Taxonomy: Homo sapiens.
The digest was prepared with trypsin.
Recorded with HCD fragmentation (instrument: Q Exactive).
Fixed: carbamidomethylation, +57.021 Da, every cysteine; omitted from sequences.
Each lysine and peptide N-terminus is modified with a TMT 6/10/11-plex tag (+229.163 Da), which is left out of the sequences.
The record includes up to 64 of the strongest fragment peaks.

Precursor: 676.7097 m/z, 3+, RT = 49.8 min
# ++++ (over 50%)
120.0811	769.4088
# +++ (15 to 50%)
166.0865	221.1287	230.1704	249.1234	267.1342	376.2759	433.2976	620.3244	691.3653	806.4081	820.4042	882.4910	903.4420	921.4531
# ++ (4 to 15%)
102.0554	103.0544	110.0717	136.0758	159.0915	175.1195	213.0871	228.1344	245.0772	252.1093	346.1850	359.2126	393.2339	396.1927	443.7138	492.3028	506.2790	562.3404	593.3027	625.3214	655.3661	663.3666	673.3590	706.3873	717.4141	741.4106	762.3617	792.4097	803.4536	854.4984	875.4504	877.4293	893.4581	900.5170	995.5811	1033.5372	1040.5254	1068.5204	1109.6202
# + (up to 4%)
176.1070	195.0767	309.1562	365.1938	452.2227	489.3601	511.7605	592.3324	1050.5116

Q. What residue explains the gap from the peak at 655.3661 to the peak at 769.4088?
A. Difference 114.0427, in line with asparagine (N) (residue mass 114.0429).

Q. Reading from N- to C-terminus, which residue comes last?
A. Lysine (K).

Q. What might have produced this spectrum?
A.
1) YVYNIIGGLDEEGK, confident

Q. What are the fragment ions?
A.
  102.0554 imm. E
  136.0758 imm. Y
  228.1344 IGG internal
  230.1704 cleaved tag
  376.2759 y1
  393.2339 b1
  433.2976 y2
  492.3028 b2
  562.3404 y3
  655.3661 b3
  741.4106 a4
  769.4088 b4
  806.4081 y5
  854.4984 a5
  882.4910 b5
  995.5811 b6
  1033.5372 y8
  1109.6202 b8

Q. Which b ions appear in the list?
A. b1, b2, b3, b4, b5, b6 and b8.

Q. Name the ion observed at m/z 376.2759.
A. Peak at m/z 376.2759, assigned y1: the last residue (K), charge 1+.

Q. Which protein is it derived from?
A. Proteasome subunit beta type-1 (PSMB1, P20618), residues 133 to 146.

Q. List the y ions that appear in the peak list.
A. y1, y2, y3, y5 and y8.